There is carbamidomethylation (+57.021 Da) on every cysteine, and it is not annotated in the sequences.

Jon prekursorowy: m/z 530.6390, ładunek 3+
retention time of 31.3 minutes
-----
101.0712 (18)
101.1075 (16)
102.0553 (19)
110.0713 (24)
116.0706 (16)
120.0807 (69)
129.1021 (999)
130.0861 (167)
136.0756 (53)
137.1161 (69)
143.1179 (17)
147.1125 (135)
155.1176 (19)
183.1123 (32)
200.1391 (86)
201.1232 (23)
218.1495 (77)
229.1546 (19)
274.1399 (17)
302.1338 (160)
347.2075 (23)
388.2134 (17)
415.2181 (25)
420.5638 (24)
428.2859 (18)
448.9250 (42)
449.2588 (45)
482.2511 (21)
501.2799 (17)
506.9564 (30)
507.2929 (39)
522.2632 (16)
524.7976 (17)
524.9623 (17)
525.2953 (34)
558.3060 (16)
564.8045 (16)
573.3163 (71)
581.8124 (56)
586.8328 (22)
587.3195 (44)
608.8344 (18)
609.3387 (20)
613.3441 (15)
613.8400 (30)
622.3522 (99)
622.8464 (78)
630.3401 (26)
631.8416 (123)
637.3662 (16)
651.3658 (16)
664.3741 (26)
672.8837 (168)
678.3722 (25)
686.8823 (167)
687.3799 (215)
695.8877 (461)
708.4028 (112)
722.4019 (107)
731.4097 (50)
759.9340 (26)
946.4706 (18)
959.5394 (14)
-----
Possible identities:
1. AKFAGRNFRNPLAK - very strong
Explained intensity: 67%
Bonds covered: 10 of 13
Protein: Alpha-enolase (ENO1, P06733)
Residues: 421-434
Organism: Homo sapiens
Matched peaks:
101.1075: imm K
120.0807: imm F
129.1021: y1-H2O
130.0861: y1-NH3
147.1125: y1
183.1123: b2-NH3
200.1391: b2
201.1232: y2-NH3
218.1495: y2
347.2075: b3
428.2859: y4
506.9564: y13+++
507.2929: y13+++ isotope
524.7976: b9++
524.9623: p-NH3+++
581.8124: b10++
586.8328: y10++
613.8400: y11-NH3++
622.3522: y11++
630.3401: b11++
678.3722: b12-NH3++
686.8823: b12++
687.3799: y12-NH3++
695.8877: y12++
722.4019: b13++
759.9340: y13++
959.5394: y8

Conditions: Sample: Homo sapiens. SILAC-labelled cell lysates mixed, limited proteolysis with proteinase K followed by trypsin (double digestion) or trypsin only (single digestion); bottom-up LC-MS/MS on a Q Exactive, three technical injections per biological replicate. The sample: material: cell lysate; method: SILAC, Q Exactive; silac pair: MCF-10A vs MCF-7. Proteins were cut into peptides with trypsin. For these spectra the fragmentation method was HCD.